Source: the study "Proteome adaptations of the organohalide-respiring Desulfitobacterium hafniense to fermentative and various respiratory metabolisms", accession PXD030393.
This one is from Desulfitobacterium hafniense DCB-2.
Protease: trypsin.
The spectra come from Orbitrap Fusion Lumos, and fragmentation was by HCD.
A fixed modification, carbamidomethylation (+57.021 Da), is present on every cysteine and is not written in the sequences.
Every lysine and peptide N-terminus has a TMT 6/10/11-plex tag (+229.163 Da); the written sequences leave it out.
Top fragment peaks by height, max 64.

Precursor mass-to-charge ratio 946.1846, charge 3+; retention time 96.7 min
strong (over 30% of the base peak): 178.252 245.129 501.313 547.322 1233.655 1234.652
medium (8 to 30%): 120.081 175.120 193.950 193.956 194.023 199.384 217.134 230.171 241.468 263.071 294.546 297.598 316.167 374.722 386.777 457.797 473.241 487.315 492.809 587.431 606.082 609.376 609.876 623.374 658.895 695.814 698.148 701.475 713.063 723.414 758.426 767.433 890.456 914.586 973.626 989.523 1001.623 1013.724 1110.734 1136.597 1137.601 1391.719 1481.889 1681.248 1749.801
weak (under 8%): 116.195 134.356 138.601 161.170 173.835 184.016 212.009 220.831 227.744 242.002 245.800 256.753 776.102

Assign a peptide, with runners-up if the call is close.
KNVNSPFAESAPFVEVDGTTLR - 0.99

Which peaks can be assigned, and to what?
175.120	y1
547.322	y5
890.456	y8
989.523	y9
1136.597	y10
1233.655	y11
1391.719	y13
587.431	b1
701.475	b2
914.586	b4
457.797	b4++
1001.623	b5
501.313	b5++
623.374	b7++
658.895	b8++
723.414	b9++
973.626	a5
316.167	internal-PFA
473.241	internal-PFVE
120.081	imm F
230.171	cleaved tag
1137.601	y10 iso1
1234.652	y11 iso1

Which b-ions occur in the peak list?
b1, b2, b4, b5, b7, b8 and b9.

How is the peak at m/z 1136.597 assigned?
The peak at m/z 1136.597 comes from y10, that is, the last 10 residues (FVEVDGTTLR), charge 1+.

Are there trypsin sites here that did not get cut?
Yes: after K1 (1 in all).

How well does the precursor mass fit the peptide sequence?
The calculated m/z equals 946.1797; accordingly, the error equals +5.2 ppm.